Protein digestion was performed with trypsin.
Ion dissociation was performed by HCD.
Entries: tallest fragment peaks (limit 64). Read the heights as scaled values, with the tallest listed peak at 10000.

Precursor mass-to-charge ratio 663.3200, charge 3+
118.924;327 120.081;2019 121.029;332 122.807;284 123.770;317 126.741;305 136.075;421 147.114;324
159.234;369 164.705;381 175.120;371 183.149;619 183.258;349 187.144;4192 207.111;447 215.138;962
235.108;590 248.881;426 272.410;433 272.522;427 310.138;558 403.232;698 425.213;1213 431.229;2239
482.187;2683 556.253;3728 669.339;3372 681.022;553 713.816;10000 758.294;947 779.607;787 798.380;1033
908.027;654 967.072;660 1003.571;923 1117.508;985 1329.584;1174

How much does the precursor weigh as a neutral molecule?
M = (m/z − 1.00728) × 3 = 1986.938 Da.

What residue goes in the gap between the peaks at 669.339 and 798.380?
The match is glutamate (E): gap 129.041, residue mass 129.043.

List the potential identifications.
TISFIPPDGDFELMSYR
Reliability: 99%
Also possible: none found

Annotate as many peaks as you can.
* 175.120 = y(1)+ +R
* 425.213 = y(3)+ +SY
* 556.253 = y(4)+ +M
* 669.339 = y(5)+ +L
* 798.380 = y(6)+ +E
* 1117.508 = y(9)+ +GDF
* 1329.584 = y(11)+ +PD
* 713.816 = y(12)++ +P
* 215.138 = b(2)+ +TI
* 431.229 = b(4)-H2O+
* 187.144 = a(2)+
* 207.111 = int(SF-CO)
* 235.108 = int(SF)
* 310.138 = int(PPD)
* 482.187 = int(PPDGD)
* 120.081 = imm. F
* 136.075 = imm. Y

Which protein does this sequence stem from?
AP-1 complex subunit mu-2 (AP1M2, Q9Y6Q5), residues 252 to 268.

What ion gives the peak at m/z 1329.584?
That peak, m/z 1329.584, is y(11)+: the last 11 residues (PDGDFELMSYR), charge 1+.